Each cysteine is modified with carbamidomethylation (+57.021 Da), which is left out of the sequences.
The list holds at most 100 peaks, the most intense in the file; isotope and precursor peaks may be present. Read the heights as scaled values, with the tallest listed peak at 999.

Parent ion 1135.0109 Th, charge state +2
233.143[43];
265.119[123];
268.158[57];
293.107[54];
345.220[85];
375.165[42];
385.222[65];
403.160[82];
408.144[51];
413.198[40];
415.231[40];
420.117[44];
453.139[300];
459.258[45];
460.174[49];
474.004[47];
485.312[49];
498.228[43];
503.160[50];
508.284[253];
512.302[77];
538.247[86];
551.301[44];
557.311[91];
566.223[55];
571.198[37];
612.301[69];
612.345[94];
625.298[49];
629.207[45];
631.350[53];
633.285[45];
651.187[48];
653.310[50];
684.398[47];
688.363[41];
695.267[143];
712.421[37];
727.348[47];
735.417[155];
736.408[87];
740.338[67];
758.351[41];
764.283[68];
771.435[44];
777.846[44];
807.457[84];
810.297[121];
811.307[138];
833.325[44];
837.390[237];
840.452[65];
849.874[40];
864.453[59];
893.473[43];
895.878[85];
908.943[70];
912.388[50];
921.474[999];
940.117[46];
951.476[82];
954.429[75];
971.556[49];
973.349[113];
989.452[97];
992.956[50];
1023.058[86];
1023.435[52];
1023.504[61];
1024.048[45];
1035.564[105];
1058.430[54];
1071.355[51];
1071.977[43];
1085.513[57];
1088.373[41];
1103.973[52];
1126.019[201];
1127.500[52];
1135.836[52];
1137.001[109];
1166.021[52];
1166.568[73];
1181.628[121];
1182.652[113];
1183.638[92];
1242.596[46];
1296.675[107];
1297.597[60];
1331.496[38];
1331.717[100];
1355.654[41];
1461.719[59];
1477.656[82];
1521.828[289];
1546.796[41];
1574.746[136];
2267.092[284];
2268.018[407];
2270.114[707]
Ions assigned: [(345.220, "y3 +LGR"), (508.284, "y4 +Y"), (735.417, "y6 +NI"), (864.453, "y7 +E"), (921.474, "y8 +G"), (1181.628, "y10 +FI"), (1296.675, "y11 +D"), (1574.746, "y13 +DY"), (908.943, "y15²⁺ +LE"), (293.107, "b2 +YE"), (453.139, "b3 +C"), (566.223, "b4 +L"), (695.267, "b5 +E"), (810.297, "b6 +D"), (973.349, "b7 +Y"), (1088.373, "b8 +D"), (265.119, "a2"), (1126.019, "precursor-H2O²⁺"), (403.160, "internal-ECL")]
Top hit: YECLEDYDFIGENIYLGR 0.99
Mods: only the fixed ones
Theoretical neutral mass: 2268.0045 Da
Bonds covered: 12 of 17
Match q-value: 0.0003
Protein match: GLIPR1-like protein 1 (Glipr1l1, Q9DAG6)
Residues: 95-112
Organism: Mus musculus
Neutral mass: 2268.007 Da

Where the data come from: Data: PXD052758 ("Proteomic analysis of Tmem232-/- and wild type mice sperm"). Taxonomy: Mus musculus. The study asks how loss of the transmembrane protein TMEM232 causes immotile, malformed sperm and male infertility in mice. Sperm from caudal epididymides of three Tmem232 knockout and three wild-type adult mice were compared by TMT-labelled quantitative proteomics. The sample: material: sperm from caudal epididymis; time: 8 weeks old; multiplexed genotypes: Tmem232 knockout and wild type. Digestion: trypsin. The mass spectrometer was timsTOF Pro. Fragment peaks have been charge-reduced to 1+ wherever their charge could be determined.